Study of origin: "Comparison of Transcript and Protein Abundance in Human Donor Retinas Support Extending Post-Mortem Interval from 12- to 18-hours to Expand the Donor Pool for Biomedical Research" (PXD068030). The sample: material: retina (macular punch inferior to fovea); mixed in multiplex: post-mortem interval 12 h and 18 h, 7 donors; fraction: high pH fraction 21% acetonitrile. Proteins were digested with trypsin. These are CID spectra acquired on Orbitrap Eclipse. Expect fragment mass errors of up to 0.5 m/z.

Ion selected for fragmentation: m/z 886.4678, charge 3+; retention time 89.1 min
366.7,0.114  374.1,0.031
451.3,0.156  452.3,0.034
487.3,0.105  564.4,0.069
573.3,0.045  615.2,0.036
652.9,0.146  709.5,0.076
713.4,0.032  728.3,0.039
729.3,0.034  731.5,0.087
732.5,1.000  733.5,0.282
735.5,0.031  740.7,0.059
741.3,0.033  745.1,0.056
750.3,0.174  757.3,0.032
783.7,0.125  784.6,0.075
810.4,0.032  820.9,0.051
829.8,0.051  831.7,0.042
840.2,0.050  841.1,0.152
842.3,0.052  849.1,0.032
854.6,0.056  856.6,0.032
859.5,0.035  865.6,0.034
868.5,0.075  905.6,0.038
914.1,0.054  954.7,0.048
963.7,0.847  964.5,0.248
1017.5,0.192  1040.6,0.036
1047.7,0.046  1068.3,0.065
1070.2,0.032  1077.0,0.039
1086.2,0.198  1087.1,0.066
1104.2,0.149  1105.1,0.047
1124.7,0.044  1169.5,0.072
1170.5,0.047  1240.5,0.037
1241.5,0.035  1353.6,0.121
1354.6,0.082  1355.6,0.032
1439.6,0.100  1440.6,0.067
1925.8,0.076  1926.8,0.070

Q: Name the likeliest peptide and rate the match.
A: NVC(+57.02)LPPEMEVALTEDQVPALK(+304.21)
Confidence in the match: almost certain
Alternative assignments: none

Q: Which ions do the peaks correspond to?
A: 366.7 (y4^2), 374.1 (b3), 451.3 (y1), 452.3 (y1 13C), 487.3 (b4), 564.4 (y2), 652.9 (y9^2), 709.5 (y10^2), 732.5 (y4), 733.5 (y4 13C), 745.1 (y11^2), 783.7 (b14-18^2 or b14-17^2), 810.4 (b7), 831.7 (y5), 841.1 (b15-18^2), 859.5 (y13^2), 963.7 (b17^2), 1047.7 (b19^2), 1077.0 (y17-18^2), 1086.2 (y17^2), 1104.2 (b20^2), 1169.5 (b10), 1170.5 (b10 13C), 1240.5 (b11), 1241.5 (b11 13C), 1353.6 (b12), 1354.6 (b12 13C), 1925.8 (b17), 1926.8 (b17 13C)

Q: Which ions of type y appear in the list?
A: y1, y2, y4, y5, y9, y10, y11, y13 and y17.